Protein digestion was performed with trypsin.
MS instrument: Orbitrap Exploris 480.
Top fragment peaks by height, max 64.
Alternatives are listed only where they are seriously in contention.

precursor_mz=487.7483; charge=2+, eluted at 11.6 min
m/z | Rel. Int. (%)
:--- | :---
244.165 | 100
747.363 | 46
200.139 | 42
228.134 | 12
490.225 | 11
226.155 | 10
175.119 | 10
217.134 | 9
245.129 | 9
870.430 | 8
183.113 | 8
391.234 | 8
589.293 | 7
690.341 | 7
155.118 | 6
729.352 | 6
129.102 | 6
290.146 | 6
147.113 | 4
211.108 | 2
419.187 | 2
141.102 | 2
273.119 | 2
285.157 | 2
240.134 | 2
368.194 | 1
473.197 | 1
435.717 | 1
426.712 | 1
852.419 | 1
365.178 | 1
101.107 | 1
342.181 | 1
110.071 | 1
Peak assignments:
m/z 175.119: y1
m/z 200.139: a2
m/z 211.108: b2-NH3
m/z 228.134: b2
m/z 273.119: y2-NH3
m/z 285.157: b3
m/z 290.146: y2
m/z 365.178: y7-H2O++
m/z 368.194: b4-H2O
m/z 419.187: y3
m/z 473.197: y4-NH3
m/z 490.225: y4
m/z 589.293: y5
m/z 690.341: y6
m/z 729.352: y7-H2O
m/z 747.363: y7
Candidates:
#1 NLGTVAEDR, almost certain, 99%
Mods: none
Chemical formula: C39H67N13O16
Monoisotopic mass: 973.4829 Da
Observed mass: 973.482 Da